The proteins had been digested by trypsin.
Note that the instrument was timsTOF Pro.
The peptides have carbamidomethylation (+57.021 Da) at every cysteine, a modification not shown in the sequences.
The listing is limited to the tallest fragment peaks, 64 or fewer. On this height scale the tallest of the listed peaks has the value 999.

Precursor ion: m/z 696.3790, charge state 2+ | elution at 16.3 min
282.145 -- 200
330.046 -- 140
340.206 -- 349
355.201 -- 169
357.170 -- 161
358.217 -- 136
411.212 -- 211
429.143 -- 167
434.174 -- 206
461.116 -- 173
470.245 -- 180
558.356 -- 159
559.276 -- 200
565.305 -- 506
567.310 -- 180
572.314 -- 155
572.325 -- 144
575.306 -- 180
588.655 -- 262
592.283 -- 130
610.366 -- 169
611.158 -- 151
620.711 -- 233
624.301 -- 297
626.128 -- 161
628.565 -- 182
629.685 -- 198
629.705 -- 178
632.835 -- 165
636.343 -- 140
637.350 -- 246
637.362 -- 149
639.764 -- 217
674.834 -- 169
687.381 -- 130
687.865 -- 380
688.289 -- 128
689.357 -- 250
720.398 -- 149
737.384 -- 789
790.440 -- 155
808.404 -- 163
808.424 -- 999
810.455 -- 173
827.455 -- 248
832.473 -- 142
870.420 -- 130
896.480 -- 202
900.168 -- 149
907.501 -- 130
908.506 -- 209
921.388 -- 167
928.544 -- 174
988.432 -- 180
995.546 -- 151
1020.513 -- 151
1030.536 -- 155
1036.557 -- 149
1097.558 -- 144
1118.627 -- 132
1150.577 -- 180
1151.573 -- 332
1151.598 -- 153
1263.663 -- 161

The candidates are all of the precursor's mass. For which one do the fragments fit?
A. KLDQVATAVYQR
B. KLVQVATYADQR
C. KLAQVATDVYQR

A; KLDQVATAVYQR. Matching b and y ions: 8 for A, 2 for B and 4 for C.

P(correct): 0.99
Assignments:
565.305 y(4)
636.343 y(5)
737.384 y(6)
808.424 y(7)
907.501 y(8)
1150.577 y(10)
1263.663 y(11)
827.455 b(8)
567.310 b(5)-NH3
637.362 b(6)-H2O
908.506 b(9)-H2O
687.381 p-H2O²⁺
687.865 p-NH3²⁺